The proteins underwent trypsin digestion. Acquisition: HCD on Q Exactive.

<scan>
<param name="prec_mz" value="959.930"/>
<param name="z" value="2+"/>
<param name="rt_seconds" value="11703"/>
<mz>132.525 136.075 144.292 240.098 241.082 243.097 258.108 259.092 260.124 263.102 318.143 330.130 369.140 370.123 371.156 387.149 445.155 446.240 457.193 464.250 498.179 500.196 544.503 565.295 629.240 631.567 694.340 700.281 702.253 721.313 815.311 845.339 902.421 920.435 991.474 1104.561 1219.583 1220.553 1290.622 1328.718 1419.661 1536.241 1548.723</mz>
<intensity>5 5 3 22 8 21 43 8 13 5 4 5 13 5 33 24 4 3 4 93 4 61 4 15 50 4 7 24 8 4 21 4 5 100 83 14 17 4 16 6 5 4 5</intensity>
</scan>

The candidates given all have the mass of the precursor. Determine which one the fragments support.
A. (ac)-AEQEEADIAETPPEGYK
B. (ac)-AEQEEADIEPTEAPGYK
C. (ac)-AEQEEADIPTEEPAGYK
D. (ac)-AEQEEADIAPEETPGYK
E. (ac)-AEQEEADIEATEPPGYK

(ac)-AEQEEADIAPEETPGYK, labeled D. Matches (b and y ions) = 13 for A, 13 for B, 12 for C, 16 for D and 13 for E.

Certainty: almost certain, 99%
Annotated peaks: 920.435 y8 | 464.250 y4 | 991.474 y9 | 500.196 b4 | 629.240 b5 | 258.108 int. EQ | 371.156 b3 | 387.149 int. EQE | 700.281 b6 | 240.098 int. EQ-H2O | 815.311 b7 | 243.097 b2 | 1219.583 y11 | 1290.622 y12 | 565.295 y5 | 1104.561 y10 | 369.140 int. EQE-H2O | 241.082 int. EE-H2O | 259.092 int. EE | 694.340 y6 | 330.130 int. EEA | 1548.723 y14 | 136.075 immonium Y | 1419.661 y13 | 902.421 y8-H2O | 318.143 int. PGY | 445.155 int. EEAD | 457.193 int. PEET | 446.240 y4-H2O